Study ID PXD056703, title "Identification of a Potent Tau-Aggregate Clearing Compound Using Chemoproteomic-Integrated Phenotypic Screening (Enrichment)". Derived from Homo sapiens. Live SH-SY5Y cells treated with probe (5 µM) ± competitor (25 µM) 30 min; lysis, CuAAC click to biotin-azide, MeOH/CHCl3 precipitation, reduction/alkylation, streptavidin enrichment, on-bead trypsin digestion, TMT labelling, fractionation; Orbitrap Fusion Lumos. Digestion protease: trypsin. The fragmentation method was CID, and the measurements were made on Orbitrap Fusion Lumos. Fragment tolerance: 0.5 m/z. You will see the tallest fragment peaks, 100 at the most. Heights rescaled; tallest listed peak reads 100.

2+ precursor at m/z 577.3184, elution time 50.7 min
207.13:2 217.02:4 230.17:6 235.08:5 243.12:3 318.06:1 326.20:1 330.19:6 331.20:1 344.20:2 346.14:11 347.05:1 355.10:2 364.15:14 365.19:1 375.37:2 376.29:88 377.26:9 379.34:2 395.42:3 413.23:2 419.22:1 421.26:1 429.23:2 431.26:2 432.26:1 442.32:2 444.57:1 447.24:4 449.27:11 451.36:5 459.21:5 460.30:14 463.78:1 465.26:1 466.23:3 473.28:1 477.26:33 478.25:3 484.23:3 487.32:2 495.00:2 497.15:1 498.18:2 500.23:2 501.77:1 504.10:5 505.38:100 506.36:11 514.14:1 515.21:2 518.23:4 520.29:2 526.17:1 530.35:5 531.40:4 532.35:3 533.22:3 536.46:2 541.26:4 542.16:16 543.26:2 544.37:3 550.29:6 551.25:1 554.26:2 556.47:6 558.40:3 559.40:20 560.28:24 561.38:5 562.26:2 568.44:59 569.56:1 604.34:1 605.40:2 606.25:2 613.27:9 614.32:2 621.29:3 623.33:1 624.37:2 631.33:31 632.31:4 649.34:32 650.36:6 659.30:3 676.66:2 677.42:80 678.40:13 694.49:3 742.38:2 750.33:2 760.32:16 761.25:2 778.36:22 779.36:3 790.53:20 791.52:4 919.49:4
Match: FSELTAEK[+229.1629]
How sure: confident, 99%
Mods: a TMT 6/10/11-plex tag on K8
Matched intensity: 79%
Cleavages seen: 5 of 7
Protein's organism: Homo sapiens
Measured neutral mass: 1152.622 Da
Residues whose order the peaks leave open: F1-S2, T5-A6
Peak annotations: b2-H2O = 217.02 | b2 = 235.08 | b3-H2O = 346.14 | b3 = 364.15 | b3 isotope = 365.19 | y1 = 376.29 | y1 isotope = 377.26 | a4 = 449.27 | b4-H2O = 459.21 | y6++ = 460.30 | b4 = 477.26 | b4 isotope = 478.25 | y2-H2O = 487.32 | y2 = 505.38 | y2 isotope = 506.36 | a5 = 550.29 | y3-H2O = 558.40 | y3-NH3 = 559.40 | b5-H2O = 560.28 | b5-H2O isotope = 561.38 | prec-H2O++ = 568.44 | a6 = 621.29 | b6-H2O = 631.33 | b6-H2O isotope = 632.31 | b6 = 649.34 | b6 isotope = 650.36 | y4 = 677.42 | y4 isotope = 678.40 | b7-H2O = 760.32 | b7-H2O isotope = 761.25 | b7 = 778.36 | b7 isotope = 779.36 | y5 = 790.53 | y5 isotope = 791.52 | y6 = 919.49